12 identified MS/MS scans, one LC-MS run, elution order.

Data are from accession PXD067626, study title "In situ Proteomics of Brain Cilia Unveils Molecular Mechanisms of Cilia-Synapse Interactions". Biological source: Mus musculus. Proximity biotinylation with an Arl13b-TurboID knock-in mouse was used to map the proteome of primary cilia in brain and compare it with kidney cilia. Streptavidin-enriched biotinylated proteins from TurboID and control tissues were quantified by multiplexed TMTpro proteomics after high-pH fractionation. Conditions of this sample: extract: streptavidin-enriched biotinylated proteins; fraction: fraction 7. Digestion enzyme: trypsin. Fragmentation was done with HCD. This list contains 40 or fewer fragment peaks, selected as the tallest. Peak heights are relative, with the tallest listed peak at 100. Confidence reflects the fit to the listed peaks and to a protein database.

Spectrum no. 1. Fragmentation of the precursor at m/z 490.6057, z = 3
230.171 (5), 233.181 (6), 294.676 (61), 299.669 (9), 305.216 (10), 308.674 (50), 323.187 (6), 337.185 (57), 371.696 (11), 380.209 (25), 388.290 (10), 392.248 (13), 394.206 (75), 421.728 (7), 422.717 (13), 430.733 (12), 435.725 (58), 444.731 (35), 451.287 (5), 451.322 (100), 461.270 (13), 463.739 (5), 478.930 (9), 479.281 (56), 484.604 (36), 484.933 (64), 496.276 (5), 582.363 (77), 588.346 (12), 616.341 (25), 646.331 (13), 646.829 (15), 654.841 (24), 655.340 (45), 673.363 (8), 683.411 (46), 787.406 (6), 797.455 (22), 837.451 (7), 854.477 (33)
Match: (tmtpro)-SSHGNTMK(tmtpro)
Chance of being right: 0.99
Calculated mass: 1468.7953 Da; Error: -0.0 ppm; Backbone bonds with an ion: 7 of 7; Observed mass: 1468.795 Da
Marked peaks:
230.171 5 ?
233.181 6 ?
294.676 61 ?
299.669 9 b3-H2O(2+)
305.216 10 intact tag
308.674 50 b3(2+)
323.187 6 ?
337.185 57 b4(2+)
371.696 11 ?
380.209 25 ?
388.290 10 ?
392.248 13 b1
394.206 75 b5(2+)
421.728 7 ?
422.717 13 ?
430.733 12 ?
435.725 58 b6-H2O(2+)
444.731 35 b6(2+)
451.287 5 a2
451.322 100 y1
461.270 13 b2-H2O
463.739 5 ?
478.930 9 ?
479.281 56 b2
484.604 36 prec-H2O(3+)
484.933 64 prec-NH3(3+)
496.276 5 y6(2+)
582.363 77 y2
588.346 12 a3
616.341 25 b3
646.331 13 ?
646.829 15 ?
654.841 24 ?
655.340 45 ?
673.363 8 b4
683.411 46 y3
787.406 6 b5
797.455 22 y4
837.451 7 y5-NH3
854.477 33 y5

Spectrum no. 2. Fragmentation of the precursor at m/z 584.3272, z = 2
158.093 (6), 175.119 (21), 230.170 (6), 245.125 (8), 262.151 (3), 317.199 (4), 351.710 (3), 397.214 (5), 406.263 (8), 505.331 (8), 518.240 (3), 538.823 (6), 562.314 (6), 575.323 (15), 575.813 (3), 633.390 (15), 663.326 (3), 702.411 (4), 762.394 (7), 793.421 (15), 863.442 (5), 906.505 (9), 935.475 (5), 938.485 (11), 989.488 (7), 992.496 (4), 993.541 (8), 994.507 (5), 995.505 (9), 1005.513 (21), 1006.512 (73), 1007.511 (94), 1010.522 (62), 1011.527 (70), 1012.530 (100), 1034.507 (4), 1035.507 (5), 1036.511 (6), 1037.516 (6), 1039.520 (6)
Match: (tmtpro)-TVQC(cam)LSR
Chance of being right: 0.99
Calculated mass: 1166.6402 Da; Error: -0.3 ppm; Backbone bonds with an ion: 6 of 6; Taxon: Mus musculus; Observed mass: 1166.640 Da
Marked peaks:
158.093 6 y1-NH3
175.119 21 y1
230.170 6 ?
245.125 8 y2-NH3
262.151 3 y2
317.199 4 ?
351.710 3 ?
397.214 5 ?
406.263 8 b1
505.331 8 b2
518.240 3 y4-NH3
538.823 6 ?
562.314 6 ?
575.323 15 prec-H2O(2+)
575.813 3 prec-NH3(2+)
633.390 15 b3
663.326 3 y5
702.411 4 ?
762.394 7 y6
793.421 15 b4
863.442 5 ?
906.505 9 b5
935.475 5 ?
938.485 11 ?
989.488 7 ?
992.496 4 ?
993.541 8 b6
994.507 5 ?
995.505 9 ?
1005.513 21 ?
1006.512 73 ?
1007.511 94 ?
1010.522 62 ?
1011.527 70 ?
1012.530 100 ?
1034.507 4 ?
1035.507 5 ?
1036.511 6 ?
1037.516 6 ?
1039.520 6 ?

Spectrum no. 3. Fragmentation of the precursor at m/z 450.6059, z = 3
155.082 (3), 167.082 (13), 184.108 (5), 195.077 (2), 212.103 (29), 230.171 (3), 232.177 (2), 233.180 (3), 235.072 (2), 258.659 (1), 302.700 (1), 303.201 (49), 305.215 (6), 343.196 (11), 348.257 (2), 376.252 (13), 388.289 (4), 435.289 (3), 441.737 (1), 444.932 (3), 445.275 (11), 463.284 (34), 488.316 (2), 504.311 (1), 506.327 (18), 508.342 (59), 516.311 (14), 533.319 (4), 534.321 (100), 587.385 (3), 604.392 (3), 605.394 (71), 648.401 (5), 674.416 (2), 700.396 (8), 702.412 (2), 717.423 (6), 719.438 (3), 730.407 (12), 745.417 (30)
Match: (tmtpro)-ASAPNPGK(tmtpro)
Chance of being right: 0.99
Calculated mass: 1348.7960 Da; Error: -0.1 ppm; Backbone bonds with an ion: 6 of 7; Taxon: Mus musculus; Observed mass: 1348.796 Da
Marked peaks:
155.082 3 internal-PG
167.082 13 ?
184.108 5 internal-PN-CO
195.077 2 ?
212.103 29 internal-PN
230.171 3 ?
232.177 2 ?
233.180 3 ?
235.072 2 ?
258.659 1 ?
302.700 1 ?
303.201 49 y3(2+)
305.215 6 intact tag
343.196 11 ?
348.257 2 a1
376.252 13 b1
388.289 4 ?
435.289 3 a2
441.737 1 ?
444.932 3 prec-NH3(3+)
445.275 11 b2-H2O
463.284 34 b2
488.316 2 ?
504.311 1 ?
506.327 18 a3
508.342 59 y2
516.311 14 b3-H2O
533.319 4 ?
534.321 100 b3
587.385 3 y3-H2O
604.392 3 ?
605.394 71 y3
648.401 5 ?
674.416 2 ?
700.396 8 ?
702.412 2 y4-NH3
717.423 6 a5
719.438 3 y4
730.407 12 ?
745.417 30 b5

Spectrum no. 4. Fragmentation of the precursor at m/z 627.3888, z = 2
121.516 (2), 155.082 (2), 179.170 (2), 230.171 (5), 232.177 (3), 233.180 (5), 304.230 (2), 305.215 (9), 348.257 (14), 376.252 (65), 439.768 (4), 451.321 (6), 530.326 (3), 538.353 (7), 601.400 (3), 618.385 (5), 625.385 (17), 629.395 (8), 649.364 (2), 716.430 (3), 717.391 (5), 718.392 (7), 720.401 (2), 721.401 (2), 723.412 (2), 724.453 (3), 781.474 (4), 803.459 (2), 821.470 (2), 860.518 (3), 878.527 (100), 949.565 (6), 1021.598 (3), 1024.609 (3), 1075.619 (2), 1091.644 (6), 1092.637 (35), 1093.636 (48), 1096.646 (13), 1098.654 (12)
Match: (tmtpro)-APGVSSK(tmtpro)
Chance of being right: 0.99
Calculated mass: 1252.7636 Da; Error: -0.5 ppm; Backbone bonds with an ion: 6 of 6; Taxon: Mus musculus; Observed mass: 1252.763 Da
Marked peaks:
121.516 2 ?
155.082 2 internal-PG
179.170 2 ?
230.171 5 ?
232.177 3 ?
233.180 5 ?
304.230 2 ?
305.215 9 intact tag
348.257 14 a1
376.252 65 b1
439.768 4 y6(2+)
451.321 6 y1
530.326 3 b3
538.353 7 y2
601.400 3 a4
618.385 5 prec-H2O(2+)
625.385 17 y3
629.395 8 b4
649.364 2 ?
716.430 3 b5
717.391 5 ?
718.392 7 ?
720.401 2 ?
721.401 2 ?
723.412 2 ?
724.453 3 y4
781.474 4 y5
803.459 2 b6
821.470 2 ?
860.518 3 y6-H2O
878.527 100 y6
949.565 6 ?
1021.598 3 ?
1024.609 3 ?
1075.619 2 ?
1091.644 6 ?
1092.637 35 ?
1093.636 48 ?
1096.646 13 ?
1098.654 12 ?

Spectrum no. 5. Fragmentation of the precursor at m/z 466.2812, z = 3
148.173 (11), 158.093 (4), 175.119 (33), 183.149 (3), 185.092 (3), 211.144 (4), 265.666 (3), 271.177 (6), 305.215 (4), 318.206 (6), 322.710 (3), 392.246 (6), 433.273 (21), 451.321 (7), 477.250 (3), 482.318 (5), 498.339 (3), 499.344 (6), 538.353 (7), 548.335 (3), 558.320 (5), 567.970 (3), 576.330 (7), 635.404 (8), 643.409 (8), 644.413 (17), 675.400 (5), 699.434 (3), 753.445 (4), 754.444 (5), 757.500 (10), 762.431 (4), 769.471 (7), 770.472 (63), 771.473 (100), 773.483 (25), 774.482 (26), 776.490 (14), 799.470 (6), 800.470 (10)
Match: (tmtpro)-SPSVSPSK(tmtpro)
Chance of being right: 0.90
Calculated mass: 1395.8219 Da; Error: -0.1 ppm; Backbone bonds with an ion: 6 of 7; Taxon: Mus musculus; Observed mass: 1395.822 Da
Marked peaks:
148.173 11 ?
158.093 4 ?
175.119 33 ?
183.149 3 ?
185.092 3 ?
211.144 4 ?
265.666 3 ?
271.177 6 ?
305.215 4 intact tag
318.206 6 y3(2+)
322.710 3 ?
392.246 6 b1
433.273 21 ?
451.321 7 y1
477.250 3 ?
482.318 5 ?
498.339 3 ?
499.344 6 ?
538.353 7 y2
548.335 3 a3
558.320 5 b3-H2O
567.970 3 ?
576.330 7 b3
635.404 8 y3
643.409 8 ?
644.413 17 ?
675.400 5 b4
699.434 3 ?
753.445 4 ?
754.444 5 ?
757.500 10 ?
762.431 4 b5
769.471 7 ?
770.472 63 ?
771.473 100 ?
773.483 25 ?
774.482 26 ?
776.490 14 ?
799.470 6 ?
800.470 10 ?

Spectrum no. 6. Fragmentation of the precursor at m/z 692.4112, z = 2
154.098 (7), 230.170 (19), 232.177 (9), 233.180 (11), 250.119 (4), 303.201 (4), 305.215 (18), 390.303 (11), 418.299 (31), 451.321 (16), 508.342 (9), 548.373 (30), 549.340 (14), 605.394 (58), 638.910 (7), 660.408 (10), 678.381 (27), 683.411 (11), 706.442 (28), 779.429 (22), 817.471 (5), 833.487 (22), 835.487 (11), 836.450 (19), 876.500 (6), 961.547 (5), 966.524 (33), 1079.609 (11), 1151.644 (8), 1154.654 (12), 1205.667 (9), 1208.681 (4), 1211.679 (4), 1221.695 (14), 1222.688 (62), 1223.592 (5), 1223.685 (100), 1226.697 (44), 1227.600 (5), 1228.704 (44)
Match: (tmtpro)-LMETGPK(tmtpro)
Chance of being right: 0.99
Calculated mass: 1382.8089 Da; Error: -0.7 ppm; Backbone bonds with an ion: 6 of 6; Taxon: Mus musculus; Observed mass: 1382.808 Da
Marked peaks:
154.098 7 ?
230.170 19 ?
232.177 9 ?
233.180 11 ?
250.119 4 ?
303.201 4 ?
305.215 18 intact tag
390.303 11 a1
418.299 31 b1
451.321 16 y1
508.342 9 ?
548.373 30 y2
549.340 14 b2
605.394 58 y3
638.910 7 ?
660.408 10 ?
678.381 27 b3
683.411 11 prec-H2O(2+)
706.442 28 y4
779.429 22 b4
817.471 5 y5-H2O
833.487 22 ?
835.487 11 y5
836.450 19 b5
876.500 6 ?
961.547 5 ?
966.524 33 y6
1079.609 11 ?
1151.644 8 ?
1154.654 12 ?
1205.667 9 ?
1208.681 4 ?
1211.679 4 ?
1221.695 14 ?
1222.688 62 ?
1223.592 5 ?
1223.685 100 ?
1226.697 44 ?
1227.600 5 ?
1228.704 44 ?

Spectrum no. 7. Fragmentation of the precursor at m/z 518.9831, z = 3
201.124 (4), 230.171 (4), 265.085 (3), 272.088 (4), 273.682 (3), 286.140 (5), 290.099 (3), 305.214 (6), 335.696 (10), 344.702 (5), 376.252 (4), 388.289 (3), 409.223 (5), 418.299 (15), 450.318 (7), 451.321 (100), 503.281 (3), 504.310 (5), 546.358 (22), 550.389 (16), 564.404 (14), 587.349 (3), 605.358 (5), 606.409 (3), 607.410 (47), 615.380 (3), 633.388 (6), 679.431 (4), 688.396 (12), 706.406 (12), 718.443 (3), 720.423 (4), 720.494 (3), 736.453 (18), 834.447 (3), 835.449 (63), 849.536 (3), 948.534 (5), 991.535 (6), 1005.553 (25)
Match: (tmtpro)-LQSSDLGVK(tmtpro)
Chance of being right: 0.99
Calculated mass: 1553.9274 Da; Error: +0.0 ppm; Backbone bonds with an ion: 8 of 8; Taxon: Mus musculus; Observed mass: 1553.927 Da
Marked peaks:
201.124 4 ?
230.171 4 ?
265.085 3 ?
272.088 4 internal-SSD-H2O
273.682 3 ?
286.140 5 internal-DLG
290.099 3 internal-SSD
305.214 6 intact tag
335.696 10 ?
344.702 5 ?
376.252 4 ?
388.289 3 ?
409.223 5 ?
418.299 15 b1
450.318 7 ?
451.321 100 y1
503.281 3 ?
504.310 5 ?
546.358 22 b2
550.389 16 y2
564.404 14 ?
587.349 3 ?
605.358 5 ?
606.409 3 ?
607.410 47 y3
615.380 3 b3-H2O
633.388 6 b3
679.431 4 ?
688.396 12 ?
706.406 12 ?
718.443 3 ?
720.423 4 b4
720.494 3 y4
736.453 18 ?
834.447 3 ?
835.449 63 b5
849.536 3 ?
948.534 5 b6
991.535 6 ?
1005.553 25 b7

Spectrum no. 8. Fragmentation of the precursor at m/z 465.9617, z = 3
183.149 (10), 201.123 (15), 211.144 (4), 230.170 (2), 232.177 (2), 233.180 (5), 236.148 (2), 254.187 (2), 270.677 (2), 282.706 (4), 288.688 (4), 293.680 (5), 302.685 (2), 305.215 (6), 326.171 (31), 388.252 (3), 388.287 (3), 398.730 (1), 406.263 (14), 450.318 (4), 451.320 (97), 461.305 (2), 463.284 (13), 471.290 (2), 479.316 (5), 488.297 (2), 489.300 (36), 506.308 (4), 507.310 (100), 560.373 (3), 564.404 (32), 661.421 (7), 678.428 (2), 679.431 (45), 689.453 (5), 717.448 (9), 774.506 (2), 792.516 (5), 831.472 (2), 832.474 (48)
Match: (tmtpro)-TTPLDLK(tmtpro)
Chance of being right: 0.99
Calculated mass: 1394.8630 Da; Error: +0.2 ppm; Backbone bonds with an ion: 6 of 6; Taxon: Mus musculus; Observed mass: 1394.863 Da
Marked peaks:
183.149 10 internal-PL-CO
201.123 15 ?
211.144 4 internal-PL
230.170 2 ?
232.177 2 ?
233.180 5 ?
236.148 2 ?
254.187 2 ?
270.677 2 ?
282.706 4 y2(2+)
288.688 4 ?
293.680 5 ?
302.685 2 ?
305.215 6 intact tag
326.171 31 internal-PLD
388.252 3 y4-NH3(2+)
388.287 3 ?
398.730 1 ?
406.263 14 b1
450.318 4 ?
451.320 97 y1
461.305 2 ?
463.284 13 ?
471.290 2 ?
479.316 5 a2
488.297 2 ?
489.300 36 b2-H2O
506.308 4 ?
507.310 100 b2
560.373 3 ?
564.404 32 y2
661.421 7 y3-H2O
678.428 2 ?
679.431 45 y3
689.453 5 a4
717.448 9 b4
774.506 2 y4-H2O
792.516 5 y4
831.472 2 ?
832.474 48 b5

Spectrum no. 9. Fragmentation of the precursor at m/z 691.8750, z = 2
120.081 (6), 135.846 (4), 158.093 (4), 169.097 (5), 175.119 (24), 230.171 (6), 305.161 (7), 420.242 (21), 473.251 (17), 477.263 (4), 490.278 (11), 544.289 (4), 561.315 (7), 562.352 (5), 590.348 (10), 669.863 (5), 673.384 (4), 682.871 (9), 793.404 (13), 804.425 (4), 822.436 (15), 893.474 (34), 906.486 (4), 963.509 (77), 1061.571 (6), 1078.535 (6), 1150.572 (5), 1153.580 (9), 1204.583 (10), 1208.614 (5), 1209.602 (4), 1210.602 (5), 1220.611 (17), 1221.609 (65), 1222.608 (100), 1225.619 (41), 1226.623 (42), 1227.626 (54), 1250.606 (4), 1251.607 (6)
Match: (tmtpro)-DGITMAPAFR
Chance of being right: 0.99
Calculated mass: 1381.7349 Da; Error: +0.4 ppm; Backbone bonds with an ion: 7 of 9; Taxon: Mus musculus; Observed mass: 1381.735 Da
Marked peaks:
120.081 6 imm F
135.846 4 ?
158.093 4 y1-NH3
169.097 5 internal-AP
175.119 24 y1
230.171 6 ?
305.161 7 y2-NH3
420.242 21 b1
473.251 17 y4-NH3
477.263 4 b2
490.278 11 y4
544.289 4 y5-NH3
561.315 7 y5
562.352 5 a3
590.348 10 b3
669.863 5 ?
673.384 4 b4-H2O
682.871 9 prec-H2O(2+)
793.404 13 y7
804.425 4 b5-H2O
822.436 15 b5
893.474 34 b6
906.486 4 y8
963.509 77 y9
1061.571 6 b8
1078.535 6 ?
1150.572 5 ?
1153.580 9 ?
1204.583 10 ?
1208.614 5 ?
1209.602 4 ?
1210.602 5 ?
1220.611 17 ?
1221.609 65 ?
1222.608 100 ?
1225.619 41 ?
1226.623 42 ?
1227.626 54 ?
1250.606 4 ?
1251.607 6 ?

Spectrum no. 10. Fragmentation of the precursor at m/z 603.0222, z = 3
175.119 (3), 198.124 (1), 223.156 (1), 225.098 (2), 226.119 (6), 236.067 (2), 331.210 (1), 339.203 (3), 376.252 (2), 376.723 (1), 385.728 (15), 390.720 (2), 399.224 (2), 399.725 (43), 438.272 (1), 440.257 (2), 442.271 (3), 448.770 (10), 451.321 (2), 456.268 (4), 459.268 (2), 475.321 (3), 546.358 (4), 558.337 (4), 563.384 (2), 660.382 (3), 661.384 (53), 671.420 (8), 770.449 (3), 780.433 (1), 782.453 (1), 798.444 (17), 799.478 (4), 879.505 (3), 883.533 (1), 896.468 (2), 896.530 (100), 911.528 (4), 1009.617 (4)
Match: (tmtpro)-AVADHIPQLVQGVR
Chance of being right: 0.99
Calculated mass: 1806.0437 Da; Error: +0.6 ppm; Backbone bonds with an ion: 12 of 13; Taxon: Mus musculus; Observed mass: 1806.045 Da
Marked peaks:
175.119 3 y1
198.124 1 internal-PQ-CO
223.156 1 ?
225.098 2 ?
226.119 6 internal-PQ
236.067 2 ?
331.210 1 y3
339.203 3 internal-IPQ
376.252 2 b1
376.723 1 ?
385.728 15 ?
390.720 2 b5-H2O(2+)
399.224 2 ?
399.725 43 b5(2+)
438.272 1 internal-PQLV
440.257 2 y8-NH3(2+)
442.271 3 ?
448.770 10 y8(2+)
451.321 2 ?
456.268 4 b6(2+)
459.268 2 y4
475.321 3 b2
546.358 4 b3
558.337 4 y5
563.384 2 ?
660.382 3 ?
661.384 53 b4
671.420 8 y6
770.449 3 a5
780.433 1 b5-H2O
782.453 1 y7-NH3
798.444 17 b5
799.478 4 y7
879.505 3 y8-NH3
883.533 1 a6
896.468 2 ?
896.530 100 y8
911.528 4 b6
1009.617 4 y9

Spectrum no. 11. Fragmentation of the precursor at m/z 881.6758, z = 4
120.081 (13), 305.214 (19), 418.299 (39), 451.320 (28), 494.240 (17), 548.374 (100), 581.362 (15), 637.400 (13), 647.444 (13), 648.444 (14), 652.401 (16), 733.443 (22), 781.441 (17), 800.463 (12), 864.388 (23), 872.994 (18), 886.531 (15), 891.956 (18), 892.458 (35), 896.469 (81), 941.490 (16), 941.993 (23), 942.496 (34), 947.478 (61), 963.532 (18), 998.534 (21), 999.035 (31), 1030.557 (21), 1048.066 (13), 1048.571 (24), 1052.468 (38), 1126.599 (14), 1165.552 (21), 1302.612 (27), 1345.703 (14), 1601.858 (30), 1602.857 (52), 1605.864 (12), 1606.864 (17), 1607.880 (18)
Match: (tmtpro)-IYAEDPDNNFM(ox)PGAGPLVHLSTPSADMSTR
Chance of being right: 0.90
Calculated mass: 3522.6720 Da; Error: +0.6 ppm; Backbone bonds with an ion: 11 of 29; Taxon: Mus musculus; Observed mass: 3522.674 Da
Marked peaks:
120.081 13 imm F
305.214 19 intact tag
418.299 39 b1
451.320 28 ?
494.240 17 y4
548.374 100 ?
581.362 15 b2
637.400 13 ?
647.444 13 ?
648.444 14 ?
652.401 16 b3
733.443 22 ?
781.441 17 b4
800.463 12 ?
864.388 23 y8
872.994 18 ?
886.531 15 ?
891.956 18 ?
892.458 35 ?
896.469 81 b5
941.490 16 ?
941.993 23 ?
942.496 34 ?
947.478 61 y19(2+)
963.532 18 ?
998.534 21 ?
999.035 31 ?
1030.557 21 ?
1048.066 13 ?
1048.571 24 ?
1052.468 38 y10
1126.599 14 ?
1165.552 21 y11
1302.612 27 y12
1345.703 14 ?
1601.858 30 ?
1602.857 52 ?
1605.864 12 ?
1606.864 17 ?
1607.880 18 ?

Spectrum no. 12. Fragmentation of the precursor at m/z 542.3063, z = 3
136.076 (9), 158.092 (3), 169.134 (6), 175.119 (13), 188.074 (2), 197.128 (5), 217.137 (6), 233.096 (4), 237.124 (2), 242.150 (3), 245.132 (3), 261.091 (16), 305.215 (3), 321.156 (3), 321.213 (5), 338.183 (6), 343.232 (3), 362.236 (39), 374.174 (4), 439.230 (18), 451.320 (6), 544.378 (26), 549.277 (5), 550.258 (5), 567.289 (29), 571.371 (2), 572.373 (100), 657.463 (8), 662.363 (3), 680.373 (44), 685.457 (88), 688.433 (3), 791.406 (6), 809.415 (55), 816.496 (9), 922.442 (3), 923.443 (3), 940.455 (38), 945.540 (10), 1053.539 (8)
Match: (tmtpro)-GPILMELQTYR
Chance of being right: 0.99
Calculated mass: 1623.8979 Da; Error: -0.5 ppm; Backbone bonds with an ion: 9 of 10; Taxon: Mus musculus; Observed mass: 1623.897 Da
Marked peaks:
136.076 9 imm Y
158.092 3 y1-NH3
169.134 6 ?
175.119 13 y1
188.074 2 ?
197.128 5 ?
217.137 6 internal-LM-CO
233.096 4 internal-ME-CO
237.124 2 ?
242.150 3 internal-LQ
245.132 3 internal-LM
261.091 16 internal-ME
305.215 3 intact tag
321.156 3 y2-NH3
321.213 5 ?
338.183 6 y2
343.232 3 ?
362.236 39 b1
374.174 4 internal-LME
439.230 18 y3
451.320 6 ?
544.378 26 a3
549.277 5 y4-H2O
550.258 5 y4-NH3
567.289 29 y4
571.371 2 ?
572.373 100 b3
657.463 8 a4
662.363 3 y5-H2O
680.373 44 y5
685.457 88 b4
688.433 3 ?
791.406 6 y6-H2O
809.415 55 y6
816.496 9 b5
922.442 3 y7-H2O
923.443 3 ?
940.455 38 y7
945.540 10 b6
1053.539 8 y8